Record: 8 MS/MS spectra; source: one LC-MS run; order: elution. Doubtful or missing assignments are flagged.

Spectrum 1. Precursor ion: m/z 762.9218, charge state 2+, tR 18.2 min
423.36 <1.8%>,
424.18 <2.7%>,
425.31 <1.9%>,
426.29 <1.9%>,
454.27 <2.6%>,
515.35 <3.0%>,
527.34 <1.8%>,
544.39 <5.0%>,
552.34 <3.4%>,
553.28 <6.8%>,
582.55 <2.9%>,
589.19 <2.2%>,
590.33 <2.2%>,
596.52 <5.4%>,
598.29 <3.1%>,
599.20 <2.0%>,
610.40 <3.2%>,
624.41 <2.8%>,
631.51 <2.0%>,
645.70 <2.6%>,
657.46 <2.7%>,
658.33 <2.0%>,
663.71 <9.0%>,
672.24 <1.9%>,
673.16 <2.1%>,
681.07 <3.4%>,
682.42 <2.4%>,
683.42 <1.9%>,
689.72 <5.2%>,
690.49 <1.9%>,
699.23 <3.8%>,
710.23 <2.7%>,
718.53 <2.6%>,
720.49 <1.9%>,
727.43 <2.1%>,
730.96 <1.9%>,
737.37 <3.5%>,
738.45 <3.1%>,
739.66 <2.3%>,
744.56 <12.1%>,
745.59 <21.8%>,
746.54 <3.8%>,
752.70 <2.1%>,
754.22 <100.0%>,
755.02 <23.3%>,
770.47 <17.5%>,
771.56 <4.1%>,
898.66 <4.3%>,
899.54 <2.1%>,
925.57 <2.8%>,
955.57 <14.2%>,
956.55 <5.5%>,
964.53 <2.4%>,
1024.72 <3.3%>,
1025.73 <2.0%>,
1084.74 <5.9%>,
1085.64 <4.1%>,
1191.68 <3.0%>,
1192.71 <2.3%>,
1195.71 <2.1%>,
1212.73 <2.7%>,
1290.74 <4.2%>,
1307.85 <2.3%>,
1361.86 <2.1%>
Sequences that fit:
1. QALQEGKPENIVAK - confident
Explained intensity: 58% | Specificity: one end was not made by the enzyme | Order taken from the database: Q1-A2, P8-E9, N10-K14
Explained peaks:
754.22: prec-18(2+)
770.47: y7
955.57: y9
663.71: y12(2+)
553.28: b5-17
1084.74: y10
956.55: y9 isotope
544.39: y5
898.66: y8
1290.74: b12-17
1085.64: y10 isotope
771.56: y7 isotope
737.37: b7-18
552.34: b5-18
610.40: b6-17
1191.68: b11-17
424.18: b4-17
1212.73: y11
964.53: b9-17
1192.71: b11-17 isotope
899.54: y8 isotope
727.43: a7
1195.71: y11-17
1361.86: b13-17
423.36: b4-18

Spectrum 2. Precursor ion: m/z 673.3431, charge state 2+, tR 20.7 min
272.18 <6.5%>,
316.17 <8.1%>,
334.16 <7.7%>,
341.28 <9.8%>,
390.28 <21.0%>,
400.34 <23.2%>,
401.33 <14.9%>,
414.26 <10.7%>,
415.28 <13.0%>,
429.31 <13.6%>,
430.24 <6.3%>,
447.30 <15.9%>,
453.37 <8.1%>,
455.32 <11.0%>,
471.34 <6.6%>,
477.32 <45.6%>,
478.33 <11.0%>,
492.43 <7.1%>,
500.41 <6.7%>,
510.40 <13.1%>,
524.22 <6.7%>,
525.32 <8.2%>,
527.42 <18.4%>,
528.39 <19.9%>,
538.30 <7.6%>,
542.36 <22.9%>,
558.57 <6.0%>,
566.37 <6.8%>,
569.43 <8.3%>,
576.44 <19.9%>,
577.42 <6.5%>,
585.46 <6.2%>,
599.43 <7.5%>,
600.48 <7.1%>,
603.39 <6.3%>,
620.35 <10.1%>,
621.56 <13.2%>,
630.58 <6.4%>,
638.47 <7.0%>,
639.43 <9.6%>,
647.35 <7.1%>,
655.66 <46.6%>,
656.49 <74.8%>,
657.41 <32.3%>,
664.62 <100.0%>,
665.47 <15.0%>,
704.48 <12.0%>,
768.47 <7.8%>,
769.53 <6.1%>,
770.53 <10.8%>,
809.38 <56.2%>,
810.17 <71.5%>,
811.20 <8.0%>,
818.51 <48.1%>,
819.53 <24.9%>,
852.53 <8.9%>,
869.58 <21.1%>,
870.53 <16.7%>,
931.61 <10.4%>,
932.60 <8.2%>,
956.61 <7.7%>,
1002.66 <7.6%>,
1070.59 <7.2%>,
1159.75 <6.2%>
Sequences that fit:
1. VDEAINQVSSQR - probable
Explained intensity: 39% | Specificity: one end was not made by the enzyme | Order taken from the database: V1-D2, S10-R12
Explained peaks:
664.62: prec-18(2+)
818.51: y7
477.32: y4
819.53: y7 isotope
869.58: b8
390.28: y3
528.39: b5
576.44: y5
510.40: b5-18
415.28: b4
704.48: y6
478.33: y4 isotope
770.53: b7
931.61: y8
852.53: b8-17
316.17: a3
956.61: b9
1002.66: y9
566.37: y10(2+)
500.41: a5
577.42: y5 isotope

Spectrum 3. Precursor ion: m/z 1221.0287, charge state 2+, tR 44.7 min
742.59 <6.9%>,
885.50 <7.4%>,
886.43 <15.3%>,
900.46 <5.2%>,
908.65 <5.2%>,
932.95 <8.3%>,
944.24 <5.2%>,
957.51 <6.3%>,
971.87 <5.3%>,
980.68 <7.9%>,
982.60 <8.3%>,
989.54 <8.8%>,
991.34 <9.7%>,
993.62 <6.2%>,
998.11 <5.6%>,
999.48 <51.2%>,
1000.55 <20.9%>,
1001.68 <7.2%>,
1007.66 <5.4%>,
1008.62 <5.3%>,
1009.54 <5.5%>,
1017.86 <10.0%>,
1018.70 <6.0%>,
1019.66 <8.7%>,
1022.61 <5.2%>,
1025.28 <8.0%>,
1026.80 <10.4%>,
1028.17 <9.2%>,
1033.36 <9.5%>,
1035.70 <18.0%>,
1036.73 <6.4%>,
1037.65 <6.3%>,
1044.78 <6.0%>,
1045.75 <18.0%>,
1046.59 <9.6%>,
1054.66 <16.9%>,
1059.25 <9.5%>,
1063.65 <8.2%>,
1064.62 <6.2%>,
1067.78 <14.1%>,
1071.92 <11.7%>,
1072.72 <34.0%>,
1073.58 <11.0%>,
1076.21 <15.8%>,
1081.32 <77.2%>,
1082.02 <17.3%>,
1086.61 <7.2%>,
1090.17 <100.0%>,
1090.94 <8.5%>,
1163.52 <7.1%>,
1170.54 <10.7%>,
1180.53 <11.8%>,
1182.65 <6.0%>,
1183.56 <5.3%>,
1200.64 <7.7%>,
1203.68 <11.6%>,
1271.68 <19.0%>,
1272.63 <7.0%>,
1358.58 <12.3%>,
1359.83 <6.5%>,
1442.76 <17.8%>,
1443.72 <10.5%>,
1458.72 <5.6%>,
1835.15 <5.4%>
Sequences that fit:
1. YDAANHDVISNASC(+57.02)TTNC(+57.02)LAPF - confident
Explained intensity: 40% | Specificity: one end was not made by the enzyme | Order taken from the database: Y1-D2, A3-V8, C14-L19, P21-F22
Explained peaks:
1090.17: b20(2+)
999.48: b9
1000.55: b9 isotope
1271.68: b12
1442.76: y13
1082.02: y20(2+)
1054.66: b19(2+)
886.43: b8
1358.58: b13
1170.54: y10
1443.72: y13 isotope
982.60: b9-17
1200.64: b11
1086.61: b10
1272.63: b12 isotope
1182.65: b11-18

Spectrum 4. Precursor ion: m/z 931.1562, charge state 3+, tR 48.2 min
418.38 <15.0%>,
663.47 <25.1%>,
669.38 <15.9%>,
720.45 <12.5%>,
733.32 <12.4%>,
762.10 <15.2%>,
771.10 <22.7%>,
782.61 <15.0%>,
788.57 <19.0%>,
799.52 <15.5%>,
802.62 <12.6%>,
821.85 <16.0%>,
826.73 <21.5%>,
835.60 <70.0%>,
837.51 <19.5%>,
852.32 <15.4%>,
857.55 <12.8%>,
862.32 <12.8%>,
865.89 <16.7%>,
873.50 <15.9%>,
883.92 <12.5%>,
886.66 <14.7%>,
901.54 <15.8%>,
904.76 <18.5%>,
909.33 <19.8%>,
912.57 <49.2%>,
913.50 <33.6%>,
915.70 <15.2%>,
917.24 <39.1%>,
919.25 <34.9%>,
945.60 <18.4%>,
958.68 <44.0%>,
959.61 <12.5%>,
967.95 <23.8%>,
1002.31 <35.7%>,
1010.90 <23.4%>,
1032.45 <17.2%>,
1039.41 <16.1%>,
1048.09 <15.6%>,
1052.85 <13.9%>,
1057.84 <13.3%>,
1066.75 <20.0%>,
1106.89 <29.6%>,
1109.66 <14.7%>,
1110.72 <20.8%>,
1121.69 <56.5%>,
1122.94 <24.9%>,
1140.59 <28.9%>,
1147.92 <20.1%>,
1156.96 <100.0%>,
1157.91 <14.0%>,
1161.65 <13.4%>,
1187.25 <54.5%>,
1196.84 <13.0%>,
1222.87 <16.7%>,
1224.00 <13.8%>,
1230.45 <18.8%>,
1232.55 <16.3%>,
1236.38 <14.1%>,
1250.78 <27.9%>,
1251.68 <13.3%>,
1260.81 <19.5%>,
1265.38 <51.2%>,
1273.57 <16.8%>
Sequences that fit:
1. FALFPHRTILENTEYGLELQGVDK selected as M+1 - confident
Explained intensity: 48% | Order taken from the database: F1-L3, P5-L10, E18-Q20, G21-V22, D23-K24
Explained peaks:
1156.96: y20(2+)
835.60: b14(2+)
1121.69: y10
1187.25: b20(2+)
1265.38: b22(2+)
958.68: y9
917.24: b15(2+)
1002.31: b17(2+)
1250.78: y11
663.47: b11(2+)
771.10: b13(2+)
826.73: b14-18(2+)
1066.75: b18(2+) or b9-17
788.57: y7
1230.45: y21(2+)
945.60: b16(2+)
901.54: y8
418.38: y4
1057.84: b18-18(2+)
1251.68: y11 isotope
1196.84: b10
959.61: y9 isotope
720.45: b12(2+)

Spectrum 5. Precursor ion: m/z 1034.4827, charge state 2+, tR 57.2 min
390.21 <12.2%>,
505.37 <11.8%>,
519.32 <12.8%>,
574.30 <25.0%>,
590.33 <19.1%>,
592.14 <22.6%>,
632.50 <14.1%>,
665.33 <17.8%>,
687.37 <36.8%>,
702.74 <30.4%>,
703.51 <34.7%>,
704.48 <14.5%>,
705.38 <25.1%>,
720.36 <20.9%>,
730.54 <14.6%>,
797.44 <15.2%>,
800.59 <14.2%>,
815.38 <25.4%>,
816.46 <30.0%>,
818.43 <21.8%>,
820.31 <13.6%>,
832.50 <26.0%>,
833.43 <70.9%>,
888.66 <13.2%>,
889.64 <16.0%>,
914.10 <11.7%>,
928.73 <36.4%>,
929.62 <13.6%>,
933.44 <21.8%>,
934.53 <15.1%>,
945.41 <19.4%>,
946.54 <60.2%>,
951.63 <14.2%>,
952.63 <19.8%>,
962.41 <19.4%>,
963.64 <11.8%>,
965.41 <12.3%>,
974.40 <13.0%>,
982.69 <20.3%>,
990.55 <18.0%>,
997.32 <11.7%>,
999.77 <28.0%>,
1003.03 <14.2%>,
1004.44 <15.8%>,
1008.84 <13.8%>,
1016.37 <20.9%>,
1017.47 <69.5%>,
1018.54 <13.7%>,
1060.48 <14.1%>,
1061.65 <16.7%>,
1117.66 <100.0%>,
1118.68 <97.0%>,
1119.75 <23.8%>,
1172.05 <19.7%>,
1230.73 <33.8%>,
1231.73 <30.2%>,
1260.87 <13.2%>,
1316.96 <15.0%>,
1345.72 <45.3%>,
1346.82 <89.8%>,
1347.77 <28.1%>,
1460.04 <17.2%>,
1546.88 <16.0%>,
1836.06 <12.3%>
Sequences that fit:
1. EYDDSIDLGDIEALQ(+0.98)GVSK - confident
Explained intensity: 30% | Order taken from the database: E1-Y2, D3-I6, D10-I11, Q15-K19
Explained peaks:
1117.66: y11
1345.72: y13
703.51: y7
1230.73: y12
1231.73: y12 isotope
832.50: y8
815.38: y8-17
705.38: b6-18
933.44: b8-18
990.55: b9-18
934.53: b8-18 isotope
704.48: y7 isotope
1060.48: y10
632.50: y6
820.31: b7-18
888.66: y17(2+)
519.32: y5
390.21: b3-18 or y4
505.37: b4-18

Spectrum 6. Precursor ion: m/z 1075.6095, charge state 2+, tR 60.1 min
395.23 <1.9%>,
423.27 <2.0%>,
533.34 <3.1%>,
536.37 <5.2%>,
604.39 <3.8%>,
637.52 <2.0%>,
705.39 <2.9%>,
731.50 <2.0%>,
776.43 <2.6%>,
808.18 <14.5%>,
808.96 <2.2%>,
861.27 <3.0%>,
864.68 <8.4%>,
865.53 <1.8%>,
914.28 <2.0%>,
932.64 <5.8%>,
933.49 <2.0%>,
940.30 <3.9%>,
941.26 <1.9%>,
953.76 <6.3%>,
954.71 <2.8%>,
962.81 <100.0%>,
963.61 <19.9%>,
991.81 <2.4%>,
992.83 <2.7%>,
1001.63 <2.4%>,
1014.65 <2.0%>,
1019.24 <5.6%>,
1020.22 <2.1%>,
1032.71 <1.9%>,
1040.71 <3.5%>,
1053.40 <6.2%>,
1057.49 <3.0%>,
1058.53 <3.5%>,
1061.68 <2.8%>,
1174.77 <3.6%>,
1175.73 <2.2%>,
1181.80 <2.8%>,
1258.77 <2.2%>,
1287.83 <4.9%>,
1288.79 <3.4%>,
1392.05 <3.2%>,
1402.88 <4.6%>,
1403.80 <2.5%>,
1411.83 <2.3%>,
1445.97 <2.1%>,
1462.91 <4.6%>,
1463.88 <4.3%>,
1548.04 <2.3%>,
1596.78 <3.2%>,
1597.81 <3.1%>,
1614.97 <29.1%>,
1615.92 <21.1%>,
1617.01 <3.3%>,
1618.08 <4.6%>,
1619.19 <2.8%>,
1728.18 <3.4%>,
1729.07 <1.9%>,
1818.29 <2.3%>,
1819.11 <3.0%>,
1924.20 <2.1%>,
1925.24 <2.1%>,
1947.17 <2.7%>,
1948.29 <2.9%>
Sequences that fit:
1. ILPVLPDDLIERATASLE(+57.02)K - possible
2. ILPVLPDDLIERATASLEK(+57.02) - unlikely
Explained peaks for the first candidate:
962.81: y17(2+)
1614.97: y14
1615.92: y14 isotope
808.18: y14(2+)
864.68: y15(2+)
932.64: y8
1019.24: y18(2+)
536.37: b5
1287.83: y11
1618.08: b15
1402.88: y12
604.39: y5
1174.77: y10
1288.79: y11 isotope
533.34: y4
1819.11: b17 isotope
705.39: y6
1061.68: y9
1619.19: b15 isotope
776.43: y7
1403.80: y12 isotope
1818.29: b17
1175.73: y10 isotope
1445.97: b13
1924.20: y17
1925.24: y17 isotope
933.49: y8 isotope
423.27: b4
914.28: y16(2+)

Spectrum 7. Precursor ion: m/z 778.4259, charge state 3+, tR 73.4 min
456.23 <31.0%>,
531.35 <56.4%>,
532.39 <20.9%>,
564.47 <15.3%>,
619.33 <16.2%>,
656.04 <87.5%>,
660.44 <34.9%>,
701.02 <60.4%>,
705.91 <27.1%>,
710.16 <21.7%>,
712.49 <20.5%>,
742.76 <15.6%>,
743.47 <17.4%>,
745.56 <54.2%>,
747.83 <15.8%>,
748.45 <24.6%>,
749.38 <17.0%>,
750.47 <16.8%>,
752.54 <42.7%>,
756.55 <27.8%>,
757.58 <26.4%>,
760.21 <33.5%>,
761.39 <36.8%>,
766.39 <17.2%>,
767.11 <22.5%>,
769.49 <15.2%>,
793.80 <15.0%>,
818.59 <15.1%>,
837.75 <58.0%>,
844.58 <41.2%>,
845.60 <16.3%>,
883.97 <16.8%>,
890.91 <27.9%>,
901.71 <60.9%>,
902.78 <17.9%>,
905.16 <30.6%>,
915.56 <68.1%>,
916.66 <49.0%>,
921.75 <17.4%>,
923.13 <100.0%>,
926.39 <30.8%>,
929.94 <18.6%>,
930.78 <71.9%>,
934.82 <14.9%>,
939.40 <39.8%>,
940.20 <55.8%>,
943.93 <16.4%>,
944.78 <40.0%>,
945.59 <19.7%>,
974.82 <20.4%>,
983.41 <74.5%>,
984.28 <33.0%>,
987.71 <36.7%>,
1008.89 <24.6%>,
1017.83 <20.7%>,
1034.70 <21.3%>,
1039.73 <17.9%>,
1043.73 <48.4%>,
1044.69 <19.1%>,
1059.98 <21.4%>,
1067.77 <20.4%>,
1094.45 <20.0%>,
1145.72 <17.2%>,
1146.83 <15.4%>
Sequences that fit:
1. SIVGVYETPQ(+0.98)ETIAAIEGLLTK - likely
2. SIVGVYETPQETIAAIEGLLTK selected as M+1 - unlikely
Explained peaks for the first candidate:
915.56: y9
701.02: b13-18(2+)
837.75: b16(2+)
531.35: y5
745.56: b14(2+)
916.66: y9 isotope
1043.73: b20(2+)
844.58: y8
939.40: y17(2+)
660.44: y6
456.23: b5
748.45: b7
710.16: b13(2+)
1034.70: b20-18(2+)
532.39: y5 isotope
1017.83: y19(2+)
845.60: y8 isotope
619.33: b6
793.80: y15(2+)

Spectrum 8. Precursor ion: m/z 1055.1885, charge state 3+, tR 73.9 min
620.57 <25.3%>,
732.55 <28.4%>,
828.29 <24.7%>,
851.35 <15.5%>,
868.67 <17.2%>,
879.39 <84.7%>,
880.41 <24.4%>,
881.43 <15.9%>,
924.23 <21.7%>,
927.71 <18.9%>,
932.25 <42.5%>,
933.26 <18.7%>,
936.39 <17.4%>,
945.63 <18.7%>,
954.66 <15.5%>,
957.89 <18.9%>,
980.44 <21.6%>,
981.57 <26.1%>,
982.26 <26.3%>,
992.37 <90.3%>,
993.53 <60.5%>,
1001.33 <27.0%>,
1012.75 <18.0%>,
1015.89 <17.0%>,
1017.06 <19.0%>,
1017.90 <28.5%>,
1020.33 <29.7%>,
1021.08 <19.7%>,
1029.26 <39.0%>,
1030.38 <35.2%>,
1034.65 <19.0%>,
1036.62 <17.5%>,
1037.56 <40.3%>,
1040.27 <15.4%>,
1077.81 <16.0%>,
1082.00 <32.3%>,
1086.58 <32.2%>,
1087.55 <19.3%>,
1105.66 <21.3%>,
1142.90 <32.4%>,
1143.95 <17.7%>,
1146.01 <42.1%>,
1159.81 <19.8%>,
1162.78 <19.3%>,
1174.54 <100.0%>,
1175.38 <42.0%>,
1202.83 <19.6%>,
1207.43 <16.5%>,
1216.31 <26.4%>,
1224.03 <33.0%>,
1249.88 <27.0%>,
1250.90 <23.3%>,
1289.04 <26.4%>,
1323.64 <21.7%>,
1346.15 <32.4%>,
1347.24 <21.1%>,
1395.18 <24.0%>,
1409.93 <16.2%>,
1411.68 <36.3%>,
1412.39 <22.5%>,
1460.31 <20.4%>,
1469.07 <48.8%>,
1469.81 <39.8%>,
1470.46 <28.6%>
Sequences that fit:
1. LIDMDEVGQ(+0.98)EAVQRAEESGIIFIDEIDK - likely
2. LIDMDEVGQEAVQ(+0.98)RAEESGIIFIDEIDK - unlikely
Explained peaks for the first candidate:
1174.54: y21(2+)
992.37: y8
879.39: y7
993.53: y8 isotope
1469.07: y26(2+)
932.25: y16(2+)
1146.01: y20(2+)
1411.68: y25(2+)
1224.03: y22(2+)
1142.90: b21(2+)
1346.15: y24(2+)
1082.00: y19(2+)
1086.58: b20(2+)
732.55: y6
1249.88: y11
1289.04: y23(2+)
981.57: y17(2+)
880.41: y7 isotope
1395.18: b25(2+)
1250.90: y11 isotope
1105.66: y9
1021.08: b19-18(2+)
1162.78: y10
1017.06: y18(2+)
957.89: b17(2+)

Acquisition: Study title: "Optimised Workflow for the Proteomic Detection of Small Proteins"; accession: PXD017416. Origin (species): Bacillus subtilis subsp. subtilis str. 168. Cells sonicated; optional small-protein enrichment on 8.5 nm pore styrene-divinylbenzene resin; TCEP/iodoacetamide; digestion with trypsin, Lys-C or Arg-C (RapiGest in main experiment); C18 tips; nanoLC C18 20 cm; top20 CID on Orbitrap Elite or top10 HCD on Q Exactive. Conditions of this sample: strain: 168 trp+; material: cells (intracellular proteins); extract: Lys-C digest; method: LTQ Orbitrap Elite, CID. Digest: trypsin. The spectra were recorded with CID fragmentation. Expect fragment mass errors of up to 0.5 m/z.